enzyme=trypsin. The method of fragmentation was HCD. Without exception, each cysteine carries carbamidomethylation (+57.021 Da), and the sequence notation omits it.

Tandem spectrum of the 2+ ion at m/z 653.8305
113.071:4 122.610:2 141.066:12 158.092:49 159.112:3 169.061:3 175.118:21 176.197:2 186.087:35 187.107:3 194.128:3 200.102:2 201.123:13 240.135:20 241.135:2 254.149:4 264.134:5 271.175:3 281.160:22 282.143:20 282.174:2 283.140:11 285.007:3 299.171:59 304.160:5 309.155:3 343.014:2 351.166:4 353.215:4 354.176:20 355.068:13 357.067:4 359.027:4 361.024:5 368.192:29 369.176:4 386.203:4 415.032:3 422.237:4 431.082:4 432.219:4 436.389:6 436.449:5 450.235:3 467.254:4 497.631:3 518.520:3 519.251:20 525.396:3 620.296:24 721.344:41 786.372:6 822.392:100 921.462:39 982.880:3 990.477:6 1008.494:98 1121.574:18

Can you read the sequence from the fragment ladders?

At charge 2+, a precursor m/z of 653.8305 gives a neutral mass of 1305.646 Da.

y series (read from the C-terminus; start 19.018, water plus a proton):
y1 175.118: +156.100 = R
y2 304.160: +129.042 = E
y3 432.219: +128.059 = Q
y4 519.251: +87.032 = S
y5 620.296: +101.045 = T
y6 721.344: +101.048 = T
y7 822.392: +101.048 = T
y8 921.462: +99.070 = V
y9 1008.494: +87.032 = S
y10 1121.574: +113.080 = L/I
Whole peptide (MH+) minus the last y ion: 185.08 = a gap that fits A + N, or G + Q (order open)

b series, read from the N-terminus, beginning at a proton (1.007):
b2 186.087: +185.080 = a gap that fits A + N, or G + Q (order open)
b3 299.171: +113.084 = L/I
b4 386.203: +87.032 = S

The steps fix {185.080}LSVTTTSQER, where a mass stands for residues that they leave open. Any L could be I.

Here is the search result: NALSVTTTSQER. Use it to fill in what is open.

- NA: calculated 185.080, observed 185.080
Peptide mass: 1305.652 Da (calculated).

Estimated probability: 0.99
Peak labels: 175.118 (y1), 304.160 (y2), 432.219 (y3), 519.251 (y4), 620.296 (y5), 721.344 (y6), 822.392 (y7), 921.462 (y8), 1008.494 (y9), 1121.574 (y10), 186.087 (b2), 299.171 (b3), 386.203 (b4), 990.477 (y9-H2O), 169.061 (b2-NH3), 281.160 (b3-H2O), 282.143 (b3-NH3), 368.192 (b4-H2O), 369.176 (b4-NH3), 467.254 (b5-H2O), 158.092 (a2), 271.175 (a3), 159.112 (internal-SV-CO), 187.107 (internal-SV), 201.123 (internal-LS)